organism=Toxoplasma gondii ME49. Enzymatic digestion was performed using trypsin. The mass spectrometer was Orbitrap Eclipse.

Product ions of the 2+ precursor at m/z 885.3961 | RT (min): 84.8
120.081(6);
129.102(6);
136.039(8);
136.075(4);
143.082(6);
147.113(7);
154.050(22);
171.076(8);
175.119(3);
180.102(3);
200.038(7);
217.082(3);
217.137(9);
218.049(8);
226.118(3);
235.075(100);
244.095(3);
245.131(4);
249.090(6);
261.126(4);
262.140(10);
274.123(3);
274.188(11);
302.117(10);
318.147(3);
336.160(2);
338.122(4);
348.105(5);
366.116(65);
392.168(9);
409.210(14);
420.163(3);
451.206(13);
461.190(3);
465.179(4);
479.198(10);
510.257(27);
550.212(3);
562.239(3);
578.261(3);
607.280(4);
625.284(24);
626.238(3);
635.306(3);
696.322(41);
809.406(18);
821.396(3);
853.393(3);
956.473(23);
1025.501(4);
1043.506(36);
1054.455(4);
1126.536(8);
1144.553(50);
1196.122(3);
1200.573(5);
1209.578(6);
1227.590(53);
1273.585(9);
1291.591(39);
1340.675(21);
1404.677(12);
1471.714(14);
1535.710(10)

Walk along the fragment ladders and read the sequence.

A precursor at m/z 885.3961 with charge 2+ means a neutral mass of 1768.778 Da.

y series, reading in from the C-terminus, initial value water plus a proton (19.018):
y1 147.113: +128.095 = K
y2 262.140: +115.027 = D
y3 409.210: +147.070 = F
y4 510.257: +101.047 = T
y5 625.284: +115.027 = D
y6 696.322: +71.038 = A
y7 809.406: +113.084 = L/I
y8 956.473: +147.067 = F
y9 1043.506: +87.033 = S
y10 1144.553: +101.047 = T
y11 1291.591: +147.038 = M(+15.99)
y12 1404.677: +113.086 = L/I
y13 1535.710: +131.033 = M
Final y -> MH+: 234.07 = possibly M(+15.99) + S

b series, reading in from the N-terminus, initial value a proton (1.007):
b2 235.075: +234.068 = possibly M(+15.99) + S
b3 366.116: +131.041 = M
b4 479.198: +113.082 = L/I
b5 626.238: +147.040 = M(+15.99)

These singly charged ions give only part of the sequence: (234.068 Da)MLM(ox)TSFLADTFDK. Mass does not tell L from I, so L stands for either.

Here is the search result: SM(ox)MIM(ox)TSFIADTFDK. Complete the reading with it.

The gap of 234.068 is SM(ox), calculated 234.067.
The peptide's calculated mass is 1768.772 Da.

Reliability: very high
Peak assignments:
y1	147.11
y2	262.14
y3	409.21
y4	510.26
y5	625.28
y6	696.32
y7	809.41
y8	956.47
y9	1043.51
y10	1144.55
y11	1291.59
y12	1404.68
y13	1535.71
b2	235.08
b3	366.12
b4	479.20
b5	626.24
y1-H2O	129.10
y9-H2O	1025.50
y10-H2O	1126.54
y11-CH4SO	1227.59
y11-H2O	1273.59
y12-CH4SO	1340.68
y13-CH4SO	1471.71
b2-CH4SO	171.08
b3-CH4SO	302.12
b3-H2O	348.11
b4-H2O	461.19
b5-CH4SO	562.24
a3	338.12
a4	451.21
prec-CH4SO++	853.39
internal DT	217.08
internal MI-CO	217.14
internal MI	245.13
internal M(ox)T	249.09
internal IM(ox)	261.13
internal M(ox)MI	392.17
Imm-F	120.08